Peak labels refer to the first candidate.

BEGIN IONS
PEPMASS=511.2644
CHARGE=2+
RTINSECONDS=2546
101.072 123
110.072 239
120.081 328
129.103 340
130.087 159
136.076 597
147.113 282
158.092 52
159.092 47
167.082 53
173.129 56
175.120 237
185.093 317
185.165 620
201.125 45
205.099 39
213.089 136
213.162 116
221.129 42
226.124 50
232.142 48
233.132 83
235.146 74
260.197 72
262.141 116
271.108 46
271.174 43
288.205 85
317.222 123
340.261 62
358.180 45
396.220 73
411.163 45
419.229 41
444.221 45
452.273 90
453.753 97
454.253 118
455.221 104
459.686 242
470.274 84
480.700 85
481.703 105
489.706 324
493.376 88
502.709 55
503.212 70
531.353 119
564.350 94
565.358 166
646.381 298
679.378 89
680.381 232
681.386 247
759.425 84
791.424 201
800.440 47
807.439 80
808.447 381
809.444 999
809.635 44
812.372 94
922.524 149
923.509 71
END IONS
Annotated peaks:
m/z 147.113: y1 +K
m/z 260.197: y2 +L
m/z 317.222: y3 +G
m/z 531.353: y5 +TL
m/z 646.381: y6 +D
m/z 809.444: y7 +Y
m/z 453.753: y8++ +P
m/z 213.089: b2 +DP
m/z 129.103: y1-H2O
m/z 130.087: y1-NH3
m/z 396.220: y7-H2O++
m/z 185.093: a2
m/z 136.076: immonium Y
Proposed sequence: DPYDTLGLK - 99%
Mods: none
Elemental formula: C46H72N10O16
Theoretical neutral mass: 1020.5128 Da
Bonds covered: 7 of 8
Protein's organism: Saccharomyces cerevisiae
Observed mass: 1020.514 Da

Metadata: The analysed material came from Saccharomyces cerevisiae. The sample: material: mitochondria; genotype: wild type; method: Orbitrap Exploris 480, DDA positive mode. Proteolysis was carried out with trypsin. Fragmentation method: HCD.